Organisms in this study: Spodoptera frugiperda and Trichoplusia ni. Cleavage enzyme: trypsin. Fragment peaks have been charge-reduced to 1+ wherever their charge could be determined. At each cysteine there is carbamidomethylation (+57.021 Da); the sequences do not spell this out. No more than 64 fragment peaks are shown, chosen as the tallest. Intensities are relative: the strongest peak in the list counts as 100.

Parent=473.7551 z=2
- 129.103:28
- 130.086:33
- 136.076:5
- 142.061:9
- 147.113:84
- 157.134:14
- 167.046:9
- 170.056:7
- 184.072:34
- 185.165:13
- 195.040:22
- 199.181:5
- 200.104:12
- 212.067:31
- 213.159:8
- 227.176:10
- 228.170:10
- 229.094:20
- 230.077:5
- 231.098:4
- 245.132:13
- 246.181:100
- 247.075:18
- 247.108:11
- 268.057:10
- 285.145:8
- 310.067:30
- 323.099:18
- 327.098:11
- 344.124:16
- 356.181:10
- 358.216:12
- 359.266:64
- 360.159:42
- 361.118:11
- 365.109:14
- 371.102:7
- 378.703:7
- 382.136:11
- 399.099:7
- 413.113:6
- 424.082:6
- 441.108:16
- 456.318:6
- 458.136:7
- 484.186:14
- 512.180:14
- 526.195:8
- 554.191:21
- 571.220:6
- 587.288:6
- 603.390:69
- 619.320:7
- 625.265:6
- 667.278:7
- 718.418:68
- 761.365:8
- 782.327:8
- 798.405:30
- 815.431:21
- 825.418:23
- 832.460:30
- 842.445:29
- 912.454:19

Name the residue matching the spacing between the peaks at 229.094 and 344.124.
Taking the difference yields 115.030, in agreement with aspartate (D), residue mass 115.027.

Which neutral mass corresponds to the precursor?
Applying (m/z − 1.00728) × 2 yields 945.496 Da.

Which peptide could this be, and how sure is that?
NNDMLIVK
Certainty: firm

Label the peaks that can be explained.
147.113 is y1+; 246.181 is y2+; 359.266 is y3+; 603.390 is y5+; 718.418 is y6+; 832.460 is y7+; 229.094 is b2+; 344.124 is b3+; 129.103 is y1-H2O+; 130.086 is y1-NH3+; 228.170 is y2-H2O+; 815.431 is y7-NH3+; 212.067 is b2-NH3+; 458.136 is b4-NH3+; 571.220 is b5-NH3+; 185.165 is int IV-CO; 199.181 is int LI-CO; 213.159 is int IV; 227.176 is int LI; 230.077 is int ND; 245.132 is int ML; 247.075 is int DM; 358.216 is int MLI; 360.159 is int DML; 361.118 is int NDM

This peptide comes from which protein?
PIH1 domain-containing protein 1 (LOC113497228, A0A7E5VVW0, Trichoplusia ni), residues 290 to 297.

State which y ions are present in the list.
y1, y2, y3, y5, y6 and y7.

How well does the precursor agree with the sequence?
Expected m/z 473.7550; deviation +0.3 ppm.